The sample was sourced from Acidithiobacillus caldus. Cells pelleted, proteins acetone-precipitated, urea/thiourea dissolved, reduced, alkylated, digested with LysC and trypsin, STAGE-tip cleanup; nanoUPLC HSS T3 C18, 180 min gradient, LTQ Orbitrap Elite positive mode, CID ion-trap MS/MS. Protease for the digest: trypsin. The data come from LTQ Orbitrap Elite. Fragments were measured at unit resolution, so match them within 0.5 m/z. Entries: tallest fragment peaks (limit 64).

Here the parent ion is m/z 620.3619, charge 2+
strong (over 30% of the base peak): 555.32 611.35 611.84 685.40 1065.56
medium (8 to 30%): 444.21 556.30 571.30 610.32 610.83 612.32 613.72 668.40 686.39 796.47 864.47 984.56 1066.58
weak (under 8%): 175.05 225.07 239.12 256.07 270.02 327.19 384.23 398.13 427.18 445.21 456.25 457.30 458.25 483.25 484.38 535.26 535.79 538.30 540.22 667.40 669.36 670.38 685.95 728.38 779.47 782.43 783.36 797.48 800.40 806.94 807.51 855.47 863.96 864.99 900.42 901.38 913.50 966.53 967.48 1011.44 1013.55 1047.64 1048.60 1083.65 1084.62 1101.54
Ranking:
1. VRALDLKPGDR (0.99)
Mods: none
Mass error: -0.2 ppm
Share of listed intensity explained: 68%
From protein: Co-chaperonin GroES (groES, A0A1E7YR33)
Neutral mass: 1238.709 Da
Order taken from the database: P8-D10
Explained peaks: 239.12 [b2-17]; 256.07 [b2]; 427.18 [y4-17]; 444.21 [y4]; 445.21 [y4+i]; 457.30 [y8^2]; 538.30 [b5-17]; 555.32 [b5]; 556.30 [b5+i]; 571.30 [y10^2]; 611.35 [parent-18^2]; 667.40 [y6-18]; 668.40 [b6]; 669.36 [b6+i]; 685.40 [y6]; 782.43 [y7-18]; 796.47 [b7]; 797.48 [b7+i]; 800.40 [y7]; 913.50 [y8]; 984.56 [y9]; 1065.56 [b10]; 1066.58 [b10+i]